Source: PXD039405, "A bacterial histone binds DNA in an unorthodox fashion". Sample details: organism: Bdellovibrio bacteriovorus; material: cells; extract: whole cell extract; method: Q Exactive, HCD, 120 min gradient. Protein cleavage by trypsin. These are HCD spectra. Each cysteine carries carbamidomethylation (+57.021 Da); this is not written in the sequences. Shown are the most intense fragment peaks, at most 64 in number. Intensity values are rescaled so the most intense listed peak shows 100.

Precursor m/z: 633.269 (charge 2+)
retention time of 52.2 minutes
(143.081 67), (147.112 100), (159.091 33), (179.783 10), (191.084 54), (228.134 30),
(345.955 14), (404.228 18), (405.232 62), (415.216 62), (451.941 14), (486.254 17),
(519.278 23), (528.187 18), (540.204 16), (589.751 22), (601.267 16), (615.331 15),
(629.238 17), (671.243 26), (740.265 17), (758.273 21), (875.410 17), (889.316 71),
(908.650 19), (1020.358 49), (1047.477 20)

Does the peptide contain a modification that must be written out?
None to report.

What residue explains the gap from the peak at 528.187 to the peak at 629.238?
The observed gap, 101.051, agrees with the residue mass of threonine (T), 101.048.

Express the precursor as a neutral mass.
It is 1264.523 Da, since (m/z − 1.00728) × 2 gives that value.

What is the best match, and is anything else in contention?
#1 SMGDHTEMMVK (prob. 99%)

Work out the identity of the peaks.
147.112  y1+
191.084  a2+
528.187  b5+
589.751  y10++
629.238  b6+
740.265  b7-H2O+
758.273  b7+
875.410  y7+
889.316  b8+
1020.358  b9+

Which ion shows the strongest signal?
It is y1+ at m/z 147.112: the last residue (K), charge 1+.

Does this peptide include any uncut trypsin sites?
There are none.

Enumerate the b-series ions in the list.
b5, b6, b7, b8 and b9.